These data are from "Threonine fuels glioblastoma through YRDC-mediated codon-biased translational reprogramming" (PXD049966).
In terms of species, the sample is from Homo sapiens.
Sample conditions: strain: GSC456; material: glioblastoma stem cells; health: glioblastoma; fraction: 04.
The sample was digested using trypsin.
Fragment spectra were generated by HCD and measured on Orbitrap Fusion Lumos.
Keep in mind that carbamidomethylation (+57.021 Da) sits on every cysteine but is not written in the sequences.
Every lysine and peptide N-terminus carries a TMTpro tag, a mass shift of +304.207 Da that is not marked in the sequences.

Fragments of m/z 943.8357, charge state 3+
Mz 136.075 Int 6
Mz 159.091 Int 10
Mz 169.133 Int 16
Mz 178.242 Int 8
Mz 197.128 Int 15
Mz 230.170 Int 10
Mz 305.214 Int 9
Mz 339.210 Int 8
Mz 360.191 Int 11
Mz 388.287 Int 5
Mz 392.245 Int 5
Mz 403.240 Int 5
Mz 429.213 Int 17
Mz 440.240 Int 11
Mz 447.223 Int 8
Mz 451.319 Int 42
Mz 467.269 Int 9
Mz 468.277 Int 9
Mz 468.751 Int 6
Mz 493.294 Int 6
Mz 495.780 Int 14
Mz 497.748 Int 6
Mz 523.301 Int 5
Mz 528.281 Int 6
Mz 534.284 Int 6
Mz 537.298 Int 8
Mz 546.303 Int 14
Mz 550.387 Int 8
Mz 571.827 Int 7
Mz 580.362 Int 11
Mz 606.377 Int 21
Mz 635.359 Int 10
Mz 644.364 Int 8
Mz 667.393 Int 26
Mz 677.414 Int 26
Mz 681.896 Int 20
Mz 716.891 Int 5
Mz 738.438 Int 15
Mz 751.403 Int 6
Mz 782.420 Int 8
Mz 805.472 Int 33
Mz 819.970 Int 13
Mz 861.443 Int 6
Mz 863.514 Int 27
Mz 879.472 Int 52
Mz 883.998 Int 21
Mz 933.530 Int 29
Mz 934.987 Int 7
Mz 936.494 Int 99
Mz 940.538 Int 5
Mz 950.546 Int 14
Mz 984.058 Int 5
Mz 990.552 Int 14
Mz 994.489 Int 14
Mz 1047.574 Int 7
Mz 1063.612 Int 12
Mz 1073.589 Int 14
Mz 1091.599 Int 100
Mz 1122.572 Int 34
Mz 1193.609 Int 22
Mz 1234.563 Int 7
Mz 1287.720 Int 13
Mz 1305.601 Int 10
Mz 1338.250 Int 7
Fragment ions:
* 451.319 = y1 +K
* 580.362 = y2 +E
* 667.393 = y3 +S
* 782.420 = y4 +D
* 879.472 = y5 +P
* 440.240 = y5++
* 936.494 = y6 +G
* 468.751 = y6++
* 1122.572 = y7 +W
* 1193.609 = y8 +A
* 392.245 = b1 +S
* 493.294 = b2 +T
* 606.377 = b3 +L
* 677.414 = b4 +A
* 805.472 = b5 +Q
* 933.530 = b6 +Q
* 990.552 = b7 +G
* 1091.599 = b8 +T
* 1287.720 = b10 +PV
* 861.443 = y13-NH3++
* 1073.589 = b8-H2O
* 1063.612 = a8
* 169.133 = int PV-CO
* 197.128 = int PV
* 360.191 = int PVY
* 447.223 = int PVYS
* 136.075 = imm Y
* 159.091 = imm W
* 305.214 = intact tag
Rank 1: STLAQQGTPVYSVAWGPDSEK [almost certain, 99%]
Molecular formula: C114[13C]14H199N27[15N]4O40; Precursor mass error: +0.4 ppm; Matched intensity: 66%; Cleavages seen: 17 of 20; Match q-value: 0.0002; From protein: Intraflagellar transport protein 80 homolog (IFT80, Q9P2H3); Taxon: Homo sapiens